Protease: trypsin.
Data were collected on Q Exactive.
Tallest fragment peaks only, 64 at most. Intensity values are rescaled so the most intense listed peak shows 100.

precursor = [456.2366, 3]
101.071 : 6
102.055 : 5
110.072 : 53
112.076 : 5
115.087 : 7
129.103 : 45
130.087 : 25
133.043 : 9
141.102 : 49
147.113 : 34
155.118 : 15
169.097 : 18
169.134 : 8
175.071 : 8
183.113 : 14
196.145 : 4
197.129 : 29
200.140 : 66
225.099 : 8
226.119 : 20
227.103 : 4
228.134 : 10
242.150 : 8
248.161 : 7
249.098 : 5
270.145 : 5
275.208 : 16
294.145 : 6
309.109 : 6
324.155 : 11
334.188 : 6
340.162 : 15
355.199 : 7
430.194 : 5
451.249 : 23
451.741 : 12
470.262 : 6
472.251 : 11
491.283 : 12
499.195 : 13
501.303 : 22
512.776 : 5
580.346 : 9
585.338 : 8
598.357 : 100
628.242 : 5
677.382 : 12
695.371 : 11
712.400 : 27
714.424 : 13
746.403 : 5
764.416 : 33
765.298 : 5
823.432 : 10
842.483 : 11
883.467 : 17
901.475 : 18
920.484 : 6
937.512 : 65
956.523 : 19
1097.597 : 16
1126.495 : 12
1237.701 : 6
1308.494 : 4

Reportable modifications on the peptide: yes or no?
No, none.

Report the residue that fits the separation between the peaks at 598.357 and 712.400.
They sit 114.043 apart, and that matches asparagine (N) (residue mass 114.043).

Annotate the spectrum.
147.113 y1 +K | 275.208 y2 +K | 501.303 y4 +PE | 598.357 y5 +P | 712.400 y6 +N | 937.512 y8 +PQ | 512.776 y9(2+) +S | 228.134 b2 +NI | 430.194 b4 +DS | 129.103 y1-H2O | 130.087 y1-NH3 | 242.150 y4-H2O(2+) | 580.346 y5-H2O | 695.371 y6-NH3 | 823.432 y7-NH3 | 920.484 y8-NH3 | 200.140 a2 | 324.155 int(PPE) | 340.162 int(PQN) | 355.199 int(PEK) | 101.071 immonium Q | 102.055 immonium E

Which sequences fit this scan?
NIDSPQNPPEKK
Est. probability: 99%
Also possible: -

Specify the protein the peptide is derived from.
SPOR domain-containing protein (FUT82_03105, A0AAE6IRM6, Treponema phagedenis), residues 268 to 279; number of other genes with the same peptide: 1.

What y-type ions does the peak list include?
y1, y2, y4, y5, y6, y8 and y9.

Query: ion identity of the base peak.
Ion: y5. m/z: 598.357. Corresponds to the last 5 residues (PPEKK), charge 1+.